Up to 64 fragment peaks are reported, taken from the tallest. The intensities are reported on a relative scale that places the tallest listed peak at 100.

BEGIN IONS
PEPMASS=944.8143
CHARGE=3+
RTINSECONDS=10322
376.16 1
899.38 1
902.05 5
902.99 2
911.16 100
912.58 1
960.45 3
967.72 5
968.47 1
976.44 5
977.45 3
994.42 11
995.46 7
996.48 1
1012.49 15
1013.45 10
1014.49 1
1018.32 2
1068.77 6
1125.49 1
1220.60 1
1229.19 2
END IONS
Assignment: YSFWLTTIPEQSFQGSPSADTLK[TMT6plex]
How sure: strong, 90%
Mods: a TMT 6/10/11-plex tag on K23
Chemical formula: C128[13C]4H195N28[15N]O40
Monoisotopic mass: 2831.4221 Da
Bond coverage: 6 of 22
From protein: Collagen alpha-2(IV) chain (COL4A2, P08572)
Protein's organism: Homo sapiens
Neutral mass: 2831.421 Da
Assigned peaks: 960.45 = y(7), 911.16 = y(15)++, 967.72 = y(16)++ +I, 1018.32 = y(17)++ +T, 1068.77 = y(18)++ +T, 899.38 = b(7), 1012.49 = b(8) +I, 1229.19 = b(22)++, 902.05 = y(15)-H2O++, 994.42 = b(8)-H2O, 976.44 = b(17)-H2O++, 995.46 = b(8)-H2O M+1, 1013.45 = b(8) M+1

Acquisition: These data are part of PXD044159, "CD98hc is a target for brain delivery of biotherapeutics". This sample is of Homo sapiens origin. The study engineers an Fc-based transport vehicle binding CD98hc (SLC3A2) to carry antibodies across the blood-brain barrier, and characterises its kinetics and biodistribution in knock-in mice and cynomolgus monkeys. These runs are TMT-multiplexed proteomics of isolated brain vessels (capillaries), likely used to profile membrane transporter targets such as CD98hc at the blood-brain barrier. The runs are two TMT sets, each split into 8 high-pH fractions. Cleavage enzyme: trypsin. MS instrument: Orbitrap Fusion | fragmentation: CID. Low-resolution MS/MS; allow 0.5 m/z on fragment masses.